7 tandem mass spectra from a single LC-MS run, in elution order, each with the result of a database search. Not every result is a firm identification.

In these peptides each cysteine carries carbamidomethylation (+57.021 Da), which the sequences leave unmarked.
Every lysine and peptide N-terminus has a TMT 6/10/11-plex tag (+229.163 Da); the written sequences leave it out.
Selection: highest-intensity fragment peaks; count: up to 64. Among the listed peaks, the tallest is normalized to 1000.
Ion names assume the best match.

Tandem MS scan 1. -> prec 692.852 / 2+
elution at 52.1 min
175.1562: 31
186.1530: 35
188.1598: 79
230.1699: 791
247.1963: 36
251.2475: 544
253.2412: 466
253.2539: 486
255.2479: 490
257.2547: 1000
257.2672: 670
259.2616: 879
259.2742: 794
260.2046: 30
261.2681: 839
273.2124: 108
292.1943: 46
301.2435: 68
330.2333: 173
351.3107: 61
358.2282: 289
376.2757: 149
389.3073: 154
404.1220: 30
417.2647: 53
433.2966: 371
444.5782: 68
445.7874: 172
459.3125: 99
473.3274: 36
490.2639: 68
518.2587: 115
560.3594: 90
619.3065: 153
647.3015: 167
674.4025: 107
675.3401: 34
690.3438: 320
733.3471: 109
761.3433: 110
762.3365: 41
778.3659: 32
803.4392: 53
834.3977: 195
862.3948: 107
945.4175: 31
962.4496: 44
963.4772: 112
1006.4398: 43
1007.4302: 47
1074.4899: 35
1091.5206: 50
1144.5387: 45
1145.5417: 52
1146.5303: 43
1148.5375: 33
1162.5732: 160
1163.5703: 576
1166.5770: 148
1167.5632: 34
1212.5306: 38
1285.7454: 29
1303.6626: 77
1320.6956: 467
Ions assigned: 376.2757 = y1, 358.2282 = b1, 518.2587 = b2, 647.3015 = b3, 761.3433 = b4, 862.3948 = b5, 459.3125 = y2-CH4SO, 560.3594 = y3-CH4SO, 674.4025 = y4-CH4SO, 963.4772 = y6-CH4SO, 330.2333 = a1, 490.2639 = a2, 619.3065 = a3, 733.3471 = a4, 834.3977 = a5, 230.1699 = whole tag
Top candidate: QCENTM(+15.99)K
Posterior probability: 90%
Next best: -
Formula: C50[13C]8H99N13[15N]2O19S2
Matched intensity: 22%
Bonds covered: 6 of 6

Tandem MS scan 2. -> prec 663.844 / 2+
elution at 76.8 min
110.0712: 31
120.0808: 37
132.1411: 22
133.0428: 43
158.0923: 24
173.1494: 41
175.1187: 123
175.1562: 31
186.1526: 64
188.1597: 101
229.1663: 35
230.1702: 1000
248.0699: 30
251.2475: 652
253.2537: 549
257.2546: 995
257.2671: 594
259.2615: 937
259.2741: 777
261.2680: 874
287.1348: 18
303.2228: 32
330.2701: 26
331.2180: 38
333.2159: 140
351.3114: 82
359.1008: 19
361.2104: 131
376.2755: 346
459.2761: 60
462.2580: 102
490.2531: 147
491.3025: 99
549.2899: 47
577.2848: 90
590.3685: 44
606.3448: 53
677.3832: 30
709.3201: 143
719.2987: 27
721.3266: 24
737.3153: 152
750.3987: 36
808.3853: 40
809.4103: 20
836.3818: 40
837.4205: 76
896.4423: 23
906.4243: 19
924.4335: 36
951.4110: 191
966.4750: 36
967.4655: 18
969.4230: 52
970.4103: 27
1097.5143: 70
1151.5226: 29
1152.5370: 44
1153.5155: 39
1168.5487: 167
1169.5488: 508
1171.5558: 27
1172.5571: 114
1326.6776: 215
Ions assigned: 376.2755 = y1, 491.3025 = y2, 590.3685 = y3, 750.3987 = y4, 966.4750 = y6, 361.2104 = b1, 490.2531 = b2, 577.2848 = b3, 737.3153 = b4, 836.3818 = b5, 951.4110 = b6, 719.2987 = b4-H2O, 333.2159 = a1, 462.2580 = a2, 549.2899 = a3, 709.3201 = a4, 808.3853 = a5, 1326.6776 = precursor, 133.0428 = immonium C(cam), 230.1702 = whole tag
Top candidate: MESCVDK
Posterior probability: 99%
Next best: -
Formula: C49[13C]8H97N11[15N]2O18S2
Matched intensity: 29%
Bonds covered: 6 of 6

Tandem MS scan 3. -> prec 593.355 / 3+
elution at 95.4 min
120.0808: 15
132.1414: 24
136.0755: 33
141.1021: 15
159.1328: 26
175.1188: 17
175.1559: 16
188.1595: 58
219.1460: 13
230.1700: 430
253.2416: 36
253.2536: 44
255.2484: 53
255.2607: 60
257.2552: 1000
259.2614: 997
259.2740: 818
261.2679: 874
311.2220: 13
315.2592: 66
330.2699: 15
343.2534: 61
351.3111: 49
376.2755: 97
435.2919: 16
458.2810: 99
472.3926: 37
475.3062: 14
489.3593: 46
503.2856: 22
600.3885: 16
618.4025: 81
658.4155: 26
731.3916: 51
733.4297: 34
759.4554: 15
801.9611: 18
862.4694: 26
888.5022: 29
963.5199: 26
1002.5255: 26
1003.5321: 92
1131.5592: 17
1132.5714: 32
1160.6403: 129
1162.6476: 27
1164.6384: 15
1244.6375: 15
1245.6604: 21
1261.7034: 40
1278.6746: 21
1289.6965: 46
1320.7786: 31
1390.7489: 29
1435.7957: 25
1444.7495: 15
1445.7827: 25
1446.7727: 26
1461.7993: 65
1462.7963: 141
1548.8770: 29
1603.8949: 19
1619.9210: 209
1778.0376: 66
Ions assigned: 376.2755 = y1, 489.3593 = y2, 618.4025 = y3, 733.4297 = y4, 862.4694 = y5, 963.5199 = y6, 1320.7786 = y7, 1435.7957 = y8, 343.2534 = b1, 458.2810 = b2, 1289.6965 = b7, 600.3885 = y3-H2O, 315.2592 = a1, 1261.7034 = a7, 230.1700 = whole tag
Top candidate: LDKTEDELK
Posterior probability: 90%
Next best: -
Formula: C70[13C]12H139N14[15N]3O25
Matched intensity: 17%
Bonds covered: 8 of 8

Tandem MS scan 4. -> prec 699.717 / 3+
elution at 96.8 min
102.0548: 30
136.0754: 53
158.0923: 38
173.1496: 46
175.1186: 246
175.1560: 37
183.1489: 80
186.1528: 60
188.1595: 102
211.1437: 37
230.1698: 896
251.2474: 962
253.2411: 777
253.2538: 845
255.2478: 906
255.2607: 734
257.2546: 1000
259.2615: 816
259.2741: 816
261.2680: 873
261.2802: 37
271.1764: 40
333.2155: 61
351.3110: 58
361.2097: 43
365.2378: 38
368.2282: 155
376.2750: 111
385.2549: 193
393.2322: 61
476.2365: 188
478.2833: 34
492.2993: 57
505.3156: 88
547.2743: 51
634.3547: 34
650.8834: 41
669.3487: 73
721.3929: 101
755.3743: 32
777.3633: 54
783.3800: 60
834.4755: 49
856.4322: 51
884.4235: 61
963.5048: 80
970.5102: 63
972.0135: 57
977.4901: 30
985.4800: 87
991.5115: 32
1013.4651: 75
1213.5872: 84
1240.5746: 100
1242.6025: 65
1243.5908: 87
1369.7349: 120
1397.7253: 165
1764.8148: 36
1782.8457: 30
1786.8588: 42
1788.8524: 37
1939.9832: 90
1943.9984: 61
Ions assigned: 376.2750 = y1, 505.3156 = y2, 634.3547 = y3, 721.3929 = y4, 834.4755 = y5, 361.2097 = b1, 476.2365 = b2, 547.2743 = b3, 777.3633 = b5, 333.2155 = a1, 102.0548 = immonium E, 230.1698 = whole tag
Top candidate: MDATEKELSEEK
Posterior probability: 90%
Next best: -
Formula: C81[13C]12H156N17[15N]3O31S
Matched intensity: 14%
Bonds covered: 9 of 11

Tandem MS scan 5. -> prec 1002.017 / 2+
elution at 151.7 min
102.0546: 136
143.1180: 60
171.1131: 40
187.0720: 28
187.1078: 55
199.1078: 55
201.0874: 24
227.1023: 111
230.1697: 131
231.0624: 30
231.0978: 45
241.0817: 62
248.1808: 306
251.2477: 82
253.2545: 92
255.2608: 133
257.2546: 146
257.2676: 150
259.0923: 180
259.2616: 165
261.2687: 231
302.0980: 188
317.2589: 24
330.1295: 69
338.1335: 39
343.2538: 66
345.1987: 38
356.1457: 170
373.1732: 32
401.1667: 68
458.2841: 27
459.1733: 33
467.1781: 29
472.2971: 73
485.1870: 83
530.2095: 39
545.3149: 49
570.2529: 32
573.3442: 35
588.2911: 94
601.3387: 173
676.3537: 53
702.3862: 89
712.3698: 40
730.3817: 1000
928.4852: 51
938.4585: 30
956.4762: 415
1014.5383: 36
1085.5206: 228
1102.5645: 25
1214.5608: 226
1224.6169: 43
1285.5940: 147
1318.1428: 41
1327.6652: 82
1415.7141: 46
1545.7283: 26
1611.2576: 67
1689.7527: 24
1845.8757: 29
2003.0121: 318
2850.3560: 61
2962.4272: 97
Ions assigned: 588.2911 = y5, 1014.5383 = y9, 1327.6652 = y12, 1545.7283 = y14, 345.1987 = b1, 458.2841 = b2, 545.3149 = b3, 676.3537 = b4, 1102.5645 = b8, 1415.7141 = b11, 2003.0121 = precursor, 230.1697 = whole tag
Top candidate: DLSMPTDIVVDMPANR
Posterior probability: 90%
Next best: -
Formula: C82[13C]4H144N21[15N]O28S2
Matched intensity: 14%
Bonds covered: 7 of 15

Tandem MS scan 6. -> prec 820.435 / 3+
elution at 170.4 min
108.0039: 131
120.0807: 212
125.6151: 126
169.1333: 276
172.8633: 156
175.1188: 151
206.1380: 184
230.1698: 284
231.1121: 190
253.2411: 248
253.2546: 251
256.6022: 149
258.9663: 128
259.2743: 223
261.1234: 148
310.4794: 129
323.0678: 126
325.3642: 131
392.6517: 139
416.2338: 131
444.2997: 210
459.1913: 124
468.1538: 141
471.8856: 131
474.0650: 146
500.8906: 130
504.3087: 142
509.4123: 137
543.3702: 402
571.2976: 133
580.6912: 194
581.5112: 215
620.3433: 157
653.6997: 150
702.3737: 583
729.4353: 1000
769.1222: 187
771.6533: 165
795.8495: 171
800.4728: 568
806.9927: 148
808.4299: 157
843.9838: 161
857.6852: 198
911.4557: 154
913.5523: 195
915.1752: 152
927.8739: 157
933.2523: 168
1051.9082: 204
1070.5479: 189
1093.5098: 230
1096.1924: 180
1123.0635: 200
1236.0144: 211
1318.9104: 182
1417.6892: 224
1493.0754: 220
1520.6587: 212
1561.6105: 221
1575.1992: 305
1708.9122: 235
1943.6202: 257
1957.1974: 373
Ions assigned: 175.1188 = y1, 702.3737 = y6, 1093.5098 = y9, 1417.6892 = y12, 444.2997 = b2, 543.3702 = b3, 729.4353 = b5, 800.4728 = b6, 913.5523 = b7, 120.0807 = immonium F, 230.1698 = whole tag
Top candidate: LTVADALEPVQFEDGEEIVR
Posterior probability: 90%
Next best: -
Formula: C106[13C]4H176N25[15N]O37
Matched intensity: 30%
Bonds covered: 9 of 19

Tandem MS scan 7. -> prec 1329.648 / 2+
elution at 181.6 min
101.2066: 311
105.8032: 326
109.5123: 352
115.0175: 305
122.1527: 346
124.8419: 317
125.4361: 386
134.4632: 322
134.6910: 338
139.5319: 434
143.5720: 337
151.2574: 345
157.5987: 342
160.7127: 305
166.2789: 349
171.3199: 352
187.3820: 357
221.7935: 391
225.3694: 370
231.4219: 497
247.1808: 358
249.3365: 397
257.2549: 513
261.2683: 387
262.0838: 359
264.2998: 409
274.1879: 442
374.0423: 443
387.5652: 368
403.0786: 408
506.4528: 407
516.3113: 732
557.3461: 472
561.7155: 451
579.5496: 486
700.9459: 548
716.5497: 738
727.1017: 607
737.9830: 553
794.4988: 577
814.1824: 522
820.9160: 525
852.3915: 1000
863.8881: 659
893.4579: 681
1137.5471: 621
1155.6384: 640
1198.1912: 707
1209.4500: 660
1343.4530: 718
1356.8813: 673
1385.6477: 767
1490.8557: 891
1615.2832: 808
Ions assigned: 274.1879 = y2, 516.3113 = y4, 893.4579 = y7, 852.3915 = b6
Top candidate: SDFSADATDIDAVPMVYDLEVR
Posterior probability: 60%
Next best: -

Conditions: organism=Mytilus galloprovincialis. Recorded for this sample: material: oocytes; multiplexed conditions: seawater control, DMSO 1.5 M, ethylene glycol 1.5 M, each cryoprotectant with flash freezing or monitored slow freezing; fraction: 3. The proteins underwent trypsin digestion. Data were collected on LTQ Orbitrap Elite.